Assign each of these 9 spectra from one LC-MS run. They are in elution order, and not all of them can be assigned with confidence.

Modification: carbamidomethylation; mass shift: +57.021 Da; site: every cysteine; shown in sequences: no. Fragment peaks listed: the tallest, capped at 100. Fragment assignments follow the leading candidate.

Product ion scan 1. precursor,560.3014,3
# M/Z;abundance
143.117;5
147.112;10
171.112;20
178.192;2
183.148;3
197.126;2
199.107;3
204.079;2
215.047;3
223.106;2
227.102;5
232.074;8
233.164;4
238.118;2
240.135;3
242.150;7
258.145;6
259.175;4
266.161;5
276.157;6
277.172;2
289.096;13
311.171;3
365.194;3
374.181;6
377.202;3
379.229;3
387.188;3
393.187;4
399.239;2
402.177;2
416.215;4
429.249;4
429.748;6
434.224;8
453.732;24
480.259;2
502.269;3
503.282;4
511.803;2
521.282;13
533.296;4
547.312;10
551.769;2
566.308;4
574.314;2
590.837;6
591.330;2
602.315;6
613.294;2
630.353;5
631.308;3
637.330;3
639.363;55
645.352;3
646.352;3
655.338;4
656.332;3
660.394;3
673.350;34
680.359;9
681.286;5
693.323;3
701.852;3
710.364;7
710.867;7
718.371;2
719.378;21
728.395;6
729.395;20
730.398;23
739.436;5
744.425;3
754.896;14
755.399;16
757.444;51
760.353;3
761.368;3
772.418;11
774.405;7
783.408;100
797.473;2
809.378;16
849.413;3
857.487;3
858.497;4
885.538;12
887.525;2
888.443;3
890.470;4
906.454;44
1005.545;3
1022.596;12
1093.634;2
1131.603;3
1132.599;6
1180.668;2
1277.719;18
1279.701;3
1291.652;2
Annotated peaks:
m/z 147.11: y1 +K
m/z 276.16: y2 +E
m/z 377.20: y3 +T
m/z 434.22: y4 +G
m/z 547.31: y5 +L
m/z 660.39: y6 +L
m/z 757.44: y7 +P
m/z 379.23: y7(2+)
m/z 885.54: y8 +K
m/z 1022.60: y9 +H
m/z 511.80: y9(2+)
m/z 1093.63: y10 +A
m/z 1180.67: y11 +S
m/z 590.84: y11(2+)
m/z 1277.72: y12 +P
m/z 639.36: y12(2+)
m/z 719.38: y13(2+) +C
m/z 754.90: y14(2+) +A
m/z 783.41: y15(2+) +G
m/z 171.11: b2 +IG
m/z 242.15: b3 +A
m/z 402.18: b4 +C
m/z 1132.60: b11
m/z 258.15: y2-18
m/z 416.22: y4-18
m/z 739.44: y7-18
m/z 630.35: y12-18(2+)
m/z 710.87: y13-17(2+)
m/z 774.41: y15-18(2+)
m/z 143.12: a2
m/z 204.08: AC-28 internal
m/z 232.07: AC internal
m/z 266.16: HK internal
m/z 289.10: GAC internal
m/z 393.19: PSAH internal
m/z 521.28: PSAHK internal
m/z 755.40: y14(2+) 13C
Candidates:
- IGACPSAHKPLLGTEK (99%)
Modified residues: only the fixed ones
Monoisotopic mass: 1677.8872 Da
Bonds covered: 15 of 15

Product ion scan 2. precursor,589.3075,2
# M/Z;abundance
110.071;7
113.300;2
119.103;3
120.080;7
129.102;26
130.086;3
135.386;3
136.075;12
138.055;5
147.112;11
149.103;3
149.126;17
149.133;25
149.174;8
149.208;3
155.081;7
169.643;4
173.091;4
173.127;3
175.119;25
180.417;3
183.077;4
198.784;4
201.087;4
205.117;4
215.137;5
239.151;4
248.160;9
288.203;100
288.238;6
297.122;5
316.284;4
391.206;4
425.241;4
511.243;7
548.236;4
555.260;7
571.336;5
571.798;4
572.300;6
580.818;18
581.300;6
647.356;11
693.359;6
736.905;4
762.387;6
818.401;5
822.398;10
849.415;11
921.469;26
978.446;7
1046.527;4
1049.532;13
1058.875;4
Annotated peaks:
m/z 175.12: y1 +R
m/z 693.36: y5
m/z 822.40: y6 +E
m/z 921.47: y7 +V
m/z 1049.53: y8 +Q
m/z 239.15: b2-18
m/z 120.08: immonium F
Candidates:
- KQVEELFER (85%)
- KQRM[Oxidation]NTDIR (10%)
Modified residues: none
Monoisotopic mass: 1176.6139 Da
Bonds covered: 5 of 8

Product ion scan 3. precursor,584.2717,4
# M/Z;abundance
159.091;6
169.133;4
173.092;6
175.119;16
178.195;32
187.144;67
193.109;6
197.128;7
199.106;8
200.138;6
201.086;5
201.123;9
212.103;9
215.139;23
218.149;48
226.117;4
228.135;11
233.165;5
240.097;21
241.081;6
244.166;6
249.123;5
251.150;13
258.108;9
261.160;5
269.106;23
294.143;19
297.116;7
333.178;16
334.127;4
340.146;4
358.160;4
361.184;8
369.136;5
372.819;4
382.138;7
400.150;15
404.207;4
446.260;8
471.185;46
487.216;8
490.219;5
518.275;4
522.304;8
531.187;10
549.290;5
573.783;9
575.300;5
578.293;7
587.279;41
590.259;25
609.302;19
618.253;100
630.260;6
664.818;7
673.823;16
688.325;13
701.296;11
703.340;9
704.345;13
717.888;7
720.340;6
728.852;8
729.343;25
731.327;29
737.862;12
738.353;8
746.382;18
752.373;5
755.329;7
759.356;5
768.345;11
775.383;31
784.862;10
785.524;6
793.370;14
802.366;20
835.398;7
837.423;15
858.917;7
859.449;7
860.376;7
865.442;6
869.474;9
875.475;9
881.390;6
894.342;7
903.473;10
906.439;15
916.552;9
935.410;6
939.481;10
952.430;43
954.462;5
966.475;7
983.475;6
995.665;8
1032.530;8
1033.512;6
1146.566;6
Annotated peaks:
m/z 218.15: y2 +AK
m/z 333.18: y3 +D
m/z 446.26: y4 +I
m/z 575.30: y5 +E
m/z 704.35: y6 +E
m/z 775.38: y7 +A
m/z 903.47: y8 +K
m/z 1032.53: y9 +E
m/z 1146.57: y10 +N
m/z 573.78: y10(2+)
m/z 609.30: y11(2+) +A
m/z 673.82: y12(2+) +E
m/z 737.86: y13(2+) +Q
m/z 802.37: y14(2+) +E
m/z 858.92: y15(2+) +I
m/z 269.11: b2 +HM
m/z 400.15: b3 +M
m/z 471.19: b4 +A
m/z 618.25: b5 +F
m/z 731.33: b6 +I
m/z 860.38: b7 +E
m/z 200.14: y2-18
m/z 201.12: y2-17
m/z 664.82: y12-18(2+)
m/z 728.85: y13-18(2+)
m/z 729.34: y13-17(2+)
m/z 793.37: y14-18(2+)
m/z 382.14: b3-18
m/z 590.26: a5
m/z 703.34: a6
m/z 173.09: EA-28 internal
m/z 201.09: EA internal
m/z 233.17: FI-28 internal
m/z 240.10: EQ-18 internal
m/z 258.11: EQ internal
m/z 261.16: FI internal
m/z 334.13: MMA internal
m/z 358.16: EID internal
Candidates:
- HMMAFIEQEANEKAEEIDAK (99%)
Modified residues: none
Monoisotopic mass: 2333.0668 Da
Bonds covered: 17 of 19

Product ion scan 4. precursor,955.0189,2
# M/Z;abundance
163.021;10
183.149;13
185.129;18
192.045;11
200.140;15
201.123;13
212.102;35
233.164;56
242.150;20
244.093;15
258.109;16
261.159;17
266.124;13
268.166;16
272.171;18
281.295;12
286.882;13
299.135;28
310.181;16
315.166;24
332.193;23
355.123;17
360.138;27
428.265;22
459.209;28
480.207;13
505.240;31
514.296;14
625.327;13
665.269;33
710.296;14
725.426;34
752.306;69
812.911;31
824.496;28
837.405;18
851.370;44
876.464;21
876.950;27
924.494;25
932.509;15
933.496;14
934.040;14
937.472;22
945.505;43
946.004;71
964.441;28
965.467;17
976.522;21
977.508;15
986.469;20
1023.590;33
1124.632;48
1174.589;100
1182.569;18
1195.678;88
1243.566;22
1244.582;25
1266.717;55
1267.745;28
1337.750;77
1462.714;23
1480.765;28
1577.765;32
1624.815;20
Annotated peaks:
m/z 725.43: y6
m/z 824.50: y7 +V
m/z 1023.59: y9 +AQ
m/z 1124.63: y10 +T
m/z 1195.68: y11 +A
m/z 1266.72: y12 +A
m/z 1337.75: y13 +A
m/z 201.12: b2 +VT
m/z 459.21: b4 +EE
m/z 946.00: parent-18(2+)
m/z 315.17: QVS internal
m/z 360.14: TEE internal
Candidates:
- VTEELAAATAQVSHLQLK (99%)
Modified residues: none
Monoisotopic mass: 1908.0316 Da
Bonds covered: 9 of 17
Likely interfering peptide: FSPNSSNPIIVSCGWDK (2+, m/z 954.45): y4 505.24, y5 665.27, y6 752.31, y7 851.37, y10 1174.59

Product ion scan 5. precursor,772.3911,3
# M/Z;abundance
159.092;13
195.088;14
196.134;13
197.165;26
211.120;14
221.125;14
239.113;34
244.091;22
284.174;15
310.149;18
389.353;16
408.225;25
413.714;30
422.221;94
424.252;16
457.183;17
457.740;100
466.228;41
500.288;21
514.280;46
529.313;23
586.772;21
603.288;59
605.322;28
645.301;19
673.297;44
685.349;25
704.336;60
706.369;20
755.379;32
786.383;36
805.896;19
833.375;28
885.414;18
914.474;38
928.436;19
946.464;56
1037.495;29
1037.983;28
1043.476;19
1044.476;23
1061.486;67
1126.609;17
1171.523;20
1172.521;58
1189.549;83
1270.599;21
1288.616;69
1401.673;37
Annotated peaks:
m/z 466.23: y4
m/z 603.29: y5 +H
m/z 704.34: y6 +T
m/z 833.38: y7 +E
m/z 946.46: y8 +L
m/z 1061.49: y9 +D
m/z 1189.55: y10 +Q
m/z 1288.62: y11 +V
m/z 1037.50: y18(2+)
m/z 605.32: b5
m/z 706.37: b6 +T
m/z 422.22: b7(2+) +H
m/z 914.47: b8 +A
m/z 457.74: b8(2+)
m/z 514.28: b9(2+) +L
m/z 1126.61: b10 +V
m/z 685.35: b12(2+) +QD
m/z 1043.48: y9-18
m/z 1044.48: y9-17
m/z 1171.52: y10-18
m/z 1172.52: y10-17
m/z 586.77: y10-17(2+)
m/z 1270.60: y11-18
m/z 413.71: b7-17(2+)
m/z 195.09: HG internal
m/z 211.12: TH-28 internal
m/z 239.11: TH internal
m/z 244.09: QD internal
m/z 310.15: THA internal
m/z 457.18: HGFD internal
Candidates:
- KLTFDTHALVQDLETHGFDK (99%)
Modified residues: none
Monoisotopic mass: 2314.1594 Da
Bonds covered: 13 of 19

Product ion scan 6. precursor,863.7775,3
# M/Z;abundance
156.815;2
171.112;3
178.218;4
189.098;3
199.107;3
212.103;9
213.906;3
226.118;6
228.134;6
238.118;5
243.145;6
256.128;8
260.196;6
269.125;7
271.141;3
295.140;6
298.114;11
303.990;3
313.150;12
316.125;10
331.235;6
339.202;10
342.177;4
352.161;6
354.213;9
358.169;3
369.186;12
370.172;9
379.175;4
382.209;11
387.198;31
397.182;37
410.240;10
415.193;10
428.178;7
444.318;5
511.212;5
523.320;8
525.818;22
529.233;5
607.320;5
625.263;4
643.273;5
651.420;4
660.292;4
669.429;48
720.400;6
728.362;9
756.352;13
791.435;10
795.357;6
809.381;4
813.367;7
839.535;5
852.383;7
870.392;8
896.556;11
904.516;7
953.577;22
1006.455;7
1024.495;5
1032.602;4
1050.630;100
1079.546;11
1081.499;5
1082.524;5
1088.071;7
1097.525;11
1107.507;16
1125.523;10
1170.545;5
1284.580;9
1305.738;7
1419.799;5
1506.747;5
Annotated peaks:
m/z 260.20: y2 +LK
m/z 331.24: y3 +A
m/z 444.32: y4 +L
m/z 669.43: y6 +PQ
m/z 839.54: y8 +GL
m/z 896.56: y9 +G
m/z 953.58: y10 +G
m/z 1050.63: y11 +P
m/z 525.82: y11(2+)
m/z 1419.80: y16
m/z 1088.07: y25(2+)
m/z 316.13: b5
m/z 415.19: b6 +V
m/z 1170.55: b15
m/z 1284.58: b17 +GG
m/z 298.11: b5-18
m/z 397.18: b6-18
m/z 387.20: a6
m/z 171.11: GL internal
m/z 199.11: TP internal
m/z 212.10: PGG internal
m/z 226.12: PQ internal
m/z 228.13: GGL internal
m/z 238.12: PGT-18 internal
m/z 256.13: PGT internal
m/z 269.13: GGPG internal
m/z 271.14: GGGV internal
m/z 313.15: GPGT internal
m/z 339.20: LPQ internal
m/z 382.21: PGGGL internal
m/z 410.24: PQLA internal
m/z 428.18: PGGSE internal
m/z 523.32: PQLAL internal
Candidates:
- GSGGGVPGGSETGGLGGPGTPGGGLPQLALK (90%)
Modified residues: none
Monoisotopic mass: 2588.3194 Da
Bonds covered: 12 of 30

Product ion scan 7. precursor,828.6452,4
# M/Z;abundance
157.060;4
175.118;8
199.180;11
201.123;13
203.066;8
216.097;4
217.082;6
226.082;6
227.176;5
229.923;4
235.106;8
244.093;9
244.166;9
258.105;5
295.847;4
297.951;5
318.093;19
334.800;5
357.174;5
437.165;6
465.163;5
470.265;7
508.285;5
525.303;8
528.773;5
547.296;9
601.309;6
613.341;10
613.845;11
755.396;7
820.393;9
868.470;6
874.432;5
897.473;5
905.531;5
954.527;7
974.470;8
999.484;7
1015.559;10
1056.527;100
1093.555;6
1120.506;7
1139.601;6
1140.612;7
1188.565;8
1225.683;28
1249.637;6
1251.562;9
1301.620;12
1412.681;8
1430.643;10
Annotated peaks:
m/z 175.12: y1 +R
m/z 547.30: y5
m/z 755.40: y7 +AH
m/z 868.47: y8 +L
m/z 1015.56: y9 +F
m/z 508.29: y9(2+)
m/z 1225.68: y11 +PI
m/z 613.34: y11(2+)
m/z 874.43: y24(3+)
m/z 203.07: b2 +SD
m/z 318.09: b3 +D
m/z 465.16: b4 +F
m/z 437.17: a4
m/z 613.85: y11(2+) 13C
Candidates:
- SDDFLLGNHGYDNALADMHPIFLAHGPAFR (90%)
Modified residues: none
Monoisotopic mass: 3310.5618 Da
Bonds covered: 10 of 29

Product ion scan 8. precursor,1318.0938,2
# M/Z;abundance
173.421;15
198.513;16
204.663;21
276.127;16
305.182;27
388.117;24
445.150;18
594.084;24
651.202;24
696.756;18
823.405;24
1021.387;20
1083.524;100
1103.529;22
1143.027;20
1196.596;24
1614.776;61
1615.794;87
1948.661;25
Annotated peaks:
m/z 305.18: y3 +TGK
m/z 823.41: y7
m/z 1083.52: y9 +PY
m/z 1196.60: y10 +L
m/z 1614.78: y14
m/z 651.20: b5
m/z 1021.39: b8 +LQE
Candidates:
- DMQEM[Oxidation]LQEPSFSLPYWNFATGK (45%)
- DM[Oxidation]QEMLQEPSFSLPYWNFATGK (40%)

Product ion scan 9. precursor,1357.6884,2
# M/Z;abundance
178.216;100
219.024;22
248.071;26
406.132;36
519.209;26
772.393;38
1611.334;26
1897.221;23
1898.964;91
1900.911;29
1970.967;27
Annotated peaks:
m/z 772.39: y8
m/z 1898.96: y18
m/z 406.13: b3 +M[Oxidation]EE
m/z 519.21: b4 +L
Candidates:
- M[Oxidation]EELLLAPALLEQLTCTPGSGELGR (60%)

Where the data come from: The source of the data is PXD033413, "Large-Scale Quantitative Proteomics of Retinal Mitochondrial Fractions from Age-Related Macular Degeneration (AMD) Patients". The sample originates from Homo sapiens. Conditions of this sample: material: retinal pigment epithelium, organelle-enriched fraction; clinical group: early AMD (Minnesota Grading System stage 2). The proteins were cleaved with trypsin. The instrument was Orbitrap Fusion Lumos.